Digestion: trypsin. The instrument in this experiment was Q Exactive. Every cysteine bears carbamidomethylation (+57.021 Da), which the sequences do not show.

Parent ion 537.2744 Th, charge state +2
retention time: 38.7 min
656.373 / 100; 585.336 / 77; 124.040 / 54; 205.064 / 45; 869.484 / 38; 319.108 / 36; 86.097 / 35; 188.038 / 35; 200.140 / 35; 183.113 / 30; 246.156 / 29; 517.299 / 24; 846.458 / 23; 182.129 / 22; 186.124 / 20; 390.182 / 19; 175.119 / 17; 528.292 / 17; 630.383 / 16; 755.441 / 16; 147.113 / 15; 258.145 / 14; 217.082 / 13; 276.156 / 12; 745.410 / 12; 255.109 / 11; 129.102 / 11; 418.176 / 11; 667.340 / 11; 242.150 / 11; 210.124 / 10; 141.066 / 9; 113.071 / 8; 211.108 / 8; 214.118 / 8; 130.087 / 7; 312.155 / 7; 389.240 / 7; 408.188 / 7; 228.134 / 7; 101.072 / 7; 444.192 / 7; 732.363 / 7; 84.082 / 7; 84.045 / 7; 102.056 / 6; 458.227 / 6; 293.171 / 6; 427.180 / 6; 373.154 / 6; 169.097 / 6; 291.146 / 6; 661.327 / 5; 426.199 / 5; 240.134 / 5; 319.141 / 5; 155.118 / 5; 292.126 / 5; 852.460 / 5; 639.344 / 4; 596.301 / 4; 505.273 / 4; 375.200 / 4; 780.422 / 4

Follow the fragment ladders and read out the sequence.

Precursor neutral mass is 1072.534 Da (m/z 537.2744, charge state 2+).

y ladder, read from the C-terminal end, beginning with water plus a proton (19.018):
y1 175.119: +156.101 = R
y2 246.156: +71.037 = A
y3 375.200: +129.044 = E
y5 585.336: +210.136 = a gap, perhaps L/I + P
y6 656.373: +71.037 = A
y7 755.441: +99.068 = V
y8 869.484: +114.043 = N
From: last y ion; to: whole peptide (MH+); difference: 204.06 = a gap, perhaps G + M(+15.99)

b ions, from the N-terminus, starting at a proton (1.007):
b2 205.064: +204.057 = a gap, perhaps G + M(+15.99)
b3 319.108: +114.044 = N
b4 418.176: +99.068 = V

These singly charged ions give only part of the sequence: (204.057 Da)NVA(210.136 Da)EAR.

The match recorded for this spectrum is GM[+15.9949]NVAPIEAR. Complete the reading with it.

The gap of 204.057 is GM[+15.9949], calculated 204.057.
The gap of 210.136 is PI, calculated 210.137.
The peptide's calculated mass is 1072.534 Da.

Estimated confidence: confident
Peak labels: y(1) at 175.119; y(2) at 246.156; y(3) at 375.200; y(5) at 585.336; y(5)++ at 293.171; y(6) at 656.373; y(7) at 755.441; y(8) at 869.484; b(2) at 205.064; b(3) at 319.108; b(4) at 418.176; y(6)-NH3 at 639.344; y(8)-NH3 at 852.460; b(2)-CH4SO at 141.066; b(3)-CH4SO at 255.109; a(4) at 390.182; precursor-CH4SO++ at 505.273; int. AP at 169.097; int. NV-CO at 186.124; int. NV at 214.118; imm. E-H2O at 84.045; imm. L/I at 86.097; imm. E at 102.056